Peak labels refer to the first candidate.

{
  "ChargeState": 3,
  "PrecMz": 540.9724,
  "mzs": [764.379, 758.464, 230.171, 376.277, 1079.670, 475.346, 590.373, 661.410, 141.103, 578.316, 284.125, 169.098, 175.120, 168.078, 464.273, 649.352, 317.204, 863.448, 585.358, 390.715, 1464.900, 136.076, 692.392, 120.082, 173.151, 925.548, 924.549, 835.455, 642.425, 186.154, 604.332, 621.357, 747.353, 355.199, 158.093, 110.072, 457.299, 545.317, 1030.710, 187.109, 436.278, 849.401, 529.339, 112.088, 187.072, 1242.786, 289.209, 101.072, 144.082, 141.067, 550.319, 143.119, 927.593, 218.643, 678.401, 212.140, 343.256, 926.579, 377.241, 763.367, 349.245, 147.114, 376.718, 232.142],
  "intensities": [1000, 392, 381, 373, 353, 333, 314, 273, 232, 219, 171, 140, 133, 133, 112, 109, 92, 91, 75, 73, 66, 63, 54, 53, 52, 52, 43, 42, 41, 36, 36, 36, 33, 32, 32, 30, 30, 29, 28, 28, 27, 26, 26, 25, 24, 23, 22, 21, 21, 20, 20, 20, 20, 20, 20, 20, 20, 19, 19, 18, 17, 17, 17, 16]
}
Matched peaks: 376.277: y1 +K[TMT6plex] | 475.346: y2 +V | 590.373: y3 +D | 661.410: y4 +A | 758.464: y5 +P | 317.204: b1 +[TMT6plex]-S | 464.273: b2 +F | 578.316: b3 +N | 649.352: b4 +A | 764.379: b5 +D | 863.448: b6 +V | 747.353: b5-NH3 | 289.209: a1 | 436.278: a2 | 550.319: a3 | 621.357: a4 | 835.455: a6 | 141.103: PA-CO internal | 169.098: PA internal | 187.072: AD internal | 284.125: PAD internal | 120.082: imm. F | 230.171: tag ion
Leading candidate: [TMT6plex]-SFNADVPADVK[TMT6plex]
How sure: high
PTMs: a TMT 6/10/11-plex tag on the N-terminus and a TMT 6/10/11-plex tag on K11
Monoisotopic mass: 1619.8925 Da
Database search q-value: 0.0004
Source protein: ABC-type transporter, periplasmic component (H16_A0935, Q0KD40)
Residues: 313-323
Measured neutral mass: 1619.895 Da
Residues whose order the peaks leave open: none

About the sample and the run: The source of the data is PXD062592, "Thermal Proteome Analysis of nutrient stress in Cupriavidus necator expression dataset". The sample was obtained from Cupriavidus necator H16. Recorded for this sample: strain: H16; material: cells. Digestion protease: trypsin. Source instrument: Q Exactive. Peaks come from MaxQuant's processed lists, in which most multiply charged fragments are given as 1+.